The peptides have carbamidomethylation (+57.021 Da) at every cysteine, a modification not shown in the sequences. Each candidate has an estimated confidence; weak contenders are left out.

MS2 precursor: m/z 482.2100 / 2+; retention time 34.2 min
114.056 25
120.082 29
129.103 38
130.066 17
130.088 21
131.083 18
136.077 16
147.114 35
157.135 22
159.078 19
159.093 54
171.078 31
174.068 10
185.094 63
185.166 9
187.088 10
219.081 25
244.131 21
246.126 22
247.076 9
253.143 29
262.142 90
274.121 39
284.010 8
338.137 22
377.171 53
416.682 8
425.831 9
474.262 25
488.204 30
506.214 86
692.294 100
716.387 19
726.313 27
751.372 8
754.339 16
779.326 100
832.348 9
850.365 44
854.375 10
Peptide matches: {"[+42.0106]-AASWEDDK": 0.99}
Chemical formula: C41H58N10O17 | Precursor mass error: +7.6 ppm | Intensity explained: 73% | Protein: UBX domain-containing protein 4 (UBXN4, Q92575) | Location: 37-44 | Protein's organism: Homo sapiens
Peak labels: b1 at 114.06, y1-H2O at 129.10, y1-NH3 at 130.09, internal AS-CO at 131.08, y1 at 147.11, internal AS at 159.08, Imm-W at 159.09, b2 at 185.09, a3 at 244.13, internal SW-CO at 246.13, y2 at 262.14, internal SW at 274.12, y5-NH3++ at 338.14, y3 at 377.17, y7-H2O++ at 416.68, y4-H2O at 488.20, y4 at 506.21, y5 at 692.29, y6 at 779.33, y7-H2O at 832.35, y7 at 850.37

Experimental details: The sample derives from Homo sapiens. Tandem mass spectra were obtained by HCD.